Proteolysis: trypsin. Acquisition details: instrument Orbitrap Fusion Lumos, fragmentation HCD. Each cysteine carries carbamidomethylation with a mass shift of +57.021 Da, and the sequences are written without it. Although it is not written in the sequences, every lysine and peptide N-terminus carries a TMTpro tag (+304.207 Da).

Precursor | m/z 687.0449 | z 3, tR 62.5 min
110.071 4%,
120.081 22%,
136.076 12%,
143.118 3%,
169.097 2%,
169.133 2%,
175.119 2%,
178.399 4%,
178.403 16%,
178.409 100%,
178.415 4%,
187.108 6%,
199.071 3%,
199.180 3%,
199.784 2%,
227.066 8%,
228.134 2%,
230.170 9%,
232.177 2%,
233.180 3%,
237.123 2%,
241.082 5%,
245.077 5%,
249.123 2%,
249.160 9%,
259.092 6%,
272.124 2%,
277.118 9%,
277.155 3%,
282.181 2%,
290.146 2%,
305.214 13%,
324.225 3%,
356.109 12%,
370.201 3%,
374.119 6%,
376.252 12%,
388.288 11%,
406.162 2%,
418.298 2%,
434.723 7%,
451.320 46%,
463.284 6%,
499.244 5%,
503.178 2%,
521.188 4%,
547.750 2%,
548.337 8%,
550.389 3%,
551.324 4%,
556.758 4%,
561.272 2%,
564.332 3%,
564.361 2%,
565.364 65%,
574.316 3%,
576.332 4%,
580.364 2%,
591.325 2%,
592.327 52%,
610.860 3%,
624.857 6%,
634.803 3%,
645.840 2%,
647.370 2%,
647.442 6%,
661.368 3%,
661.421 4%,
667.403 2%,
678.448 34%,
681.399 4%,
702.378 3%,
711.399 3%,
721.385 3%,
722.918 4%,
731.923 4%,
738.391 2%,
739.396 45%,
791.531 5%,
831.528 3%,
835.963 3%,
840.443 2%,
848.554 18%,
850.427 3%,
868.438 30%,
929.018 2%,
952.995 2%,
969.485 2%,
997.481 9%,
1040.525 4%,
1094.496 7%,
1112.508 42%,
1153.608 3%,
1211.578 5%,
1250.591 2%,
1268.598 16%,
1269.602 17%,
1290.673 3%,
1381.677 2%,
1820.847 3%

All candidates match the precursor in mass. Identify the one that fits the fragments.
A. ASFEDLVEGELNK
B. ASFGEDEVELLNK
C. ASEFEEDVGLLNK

Choice C (ASEFEEDVGLLNK). Matched ions (b and y): 7 for A, 8 for B and 15 for C.

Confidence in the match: 99%
Annotated peaks: 451.320: y(1) | 565.364: y(2) | 678.448: y(3) | 791.531: y(4) | 848.554: y(5) | 376.252: b(1) | 463.284: b(2) | 592.327: b(3) | 739.396: b(4) | 868.438: b(5) | 997.481: b(6) | 1112.508: b(7) | 1211.578: b(8) | 1268.598: b(9) | 1381.677: b(10) | 548.337: y(2)-NH3 | 661.421: y(3)-NH3 | 831.528: y(5)-NH3 | 574.316: b(3)-H2O | 721.385: b(4)-H2O | 850.427: b(5)-H2O | 1094.496: b(7)-H2O | 1250.591: b(9)-H2O | 564.332: a(3) | 711.399: a(4) | 840.443: a(5) | 969.485: a(6) | 227.066: int. ED-H2O | 228.134: int. LN | 241.082: int. EE-H2O | 245.077: int. ED | 249.123: int. EF-CO | 259.092: int. EE | 272.124: int. DVG | 277.118: int. EF | 356.109: int. EED-H2O | 374.119: int. EED | 406.162: int. EFE | 521.188: int. FEED | 120.081: F immonium | 305.214: intact tag | 1269.602: b(9) M+1